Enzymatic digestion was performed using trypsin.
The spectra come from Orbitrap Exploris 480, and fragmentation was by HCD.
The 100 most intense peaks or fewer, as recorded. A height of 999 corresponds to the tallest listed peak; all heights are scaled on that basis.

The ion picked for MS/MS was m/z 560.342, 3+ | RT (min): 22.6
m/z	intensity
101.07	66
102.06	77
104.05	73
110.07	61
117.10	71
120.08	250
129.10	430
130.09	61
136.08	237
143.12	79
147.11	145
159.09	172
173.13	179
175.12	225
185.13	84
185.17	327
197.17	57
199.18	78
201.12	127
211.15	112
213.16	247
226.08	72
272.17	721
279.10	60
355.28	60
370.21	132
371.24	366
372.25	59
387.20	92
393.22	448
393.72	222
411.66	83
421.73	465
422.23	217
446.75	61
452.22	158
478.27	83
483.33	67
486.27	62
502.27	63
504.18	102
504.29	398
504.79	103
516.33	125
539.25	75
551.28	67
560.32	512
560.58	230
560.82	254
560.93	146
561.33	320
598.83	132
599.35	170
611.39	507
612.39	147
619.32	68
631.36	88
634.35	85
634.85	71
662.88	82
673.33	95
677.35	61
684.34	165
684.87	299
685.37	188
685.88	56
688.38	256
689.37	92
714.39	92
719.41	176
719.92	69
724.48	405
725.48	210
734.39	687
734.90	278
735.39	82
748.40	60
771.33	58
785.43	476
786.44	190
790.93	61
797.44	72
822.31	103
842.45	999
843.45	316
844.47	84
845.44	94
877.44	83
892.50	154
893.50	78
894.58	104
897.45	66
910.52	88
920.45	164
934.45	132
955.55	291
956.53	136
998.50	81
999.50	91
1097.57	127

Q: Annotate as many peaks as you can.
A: 175.12 y1 +R, 516.33 y4 +VNK, 631.36 y5 +D, 688.38 y6 +G, 785.43 y7 +P, 393.22 y7²⁺, 842.45 y8 +G, 421.73 y8²⁺, 955.55 y9 +L, 478.27 y9²⁺, 662.88 y13²⁺, 719.41 y14²⁺ +L, 355.28 b3 +KLL, 483.33 b5 +GA, 611.39 b6 +Q, 724.48 b7 +I, 894.58 b9 +LG, 370.21 internal LGAQ, 101.07 Imm-Q, 393.72 y7²⁺+i, 422.23 y8²⁺+i, 612.39 b6+i, 725.48 b7+i, 786.44 y7+i, 843.45 y8+i

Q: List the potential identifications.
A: {"KLLGAQILGPGDVNKR": "secure, 99%"}

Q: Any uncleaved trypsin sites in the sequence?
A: 2, C-terminal to K1 and K15.